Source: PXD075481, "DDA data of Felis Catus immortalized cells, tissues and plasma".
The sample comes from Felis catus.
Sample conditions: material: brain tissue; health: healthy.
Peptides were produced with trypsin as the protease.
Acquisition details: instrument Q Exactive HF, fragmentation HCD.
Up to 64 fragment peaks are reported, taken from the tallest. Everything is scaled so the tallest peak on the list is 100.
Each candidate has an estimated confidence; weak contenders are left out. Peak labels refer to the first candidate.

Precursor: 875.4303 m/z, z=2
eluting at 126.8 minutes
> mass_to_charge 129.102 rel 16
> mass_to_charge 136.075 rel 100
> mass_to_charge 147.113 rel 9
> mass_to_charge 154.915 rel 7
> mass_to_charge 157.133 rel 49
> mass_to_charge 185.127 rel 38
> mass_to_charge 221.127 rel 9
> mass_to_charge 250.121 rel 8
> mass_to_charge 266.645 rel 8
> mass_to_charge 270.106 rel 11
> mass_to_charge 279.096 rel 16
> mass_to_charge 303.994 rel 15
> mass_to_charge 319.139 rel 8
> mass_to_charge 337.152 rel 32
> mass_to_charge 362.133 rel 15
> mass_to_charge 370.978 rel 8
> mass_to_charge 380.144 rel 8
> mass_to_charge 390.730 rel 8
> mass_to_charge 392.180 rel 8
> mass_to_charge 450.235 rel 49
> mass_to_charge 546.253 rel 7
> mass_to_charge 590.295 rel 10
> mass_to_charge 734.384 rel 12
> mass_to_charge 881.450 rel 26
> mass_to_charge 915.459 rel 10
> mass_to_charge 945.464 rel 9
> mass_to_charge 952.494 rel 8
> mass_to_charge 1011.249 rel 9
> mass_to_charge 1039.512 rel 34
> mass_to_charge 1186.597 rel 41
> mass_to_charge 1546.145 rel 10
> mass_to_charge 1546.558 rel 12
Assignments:
- y(1) +K, 147.113
- y(2) +C, 250.121
- y(3) +S, 337.152
- y(4) +L, 450.235
- y(7) +GNI, 734.384
- y(8) +F, 881.450
- y(9) +A, 952.494
- y(10) +S, 1039.512
- y(11) +F, 1186.597
- b(2) +AL, 185.127
- y(1)-H2O, 129.102
- y(3)-H2O, 319.139
- b(5)-H2O, 546.253
- a(2), 157.133
- int(YD), 279.096
- int(YDT-H2O), 362.133
- int(YDT), 380.144
- int(LYD), 392.180
- Y immonium, 136.075
Suggested sequence: ALYDTFSAFGNILSCK, 99%
Mods: none | Elemental formula: C80H120N18O24S | Matched intensity: 79% | Bonds covered: 10 of 15 | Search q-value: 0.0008 | Order not fixed by the main ion series: A1-L2, Y3-T5, G10-I12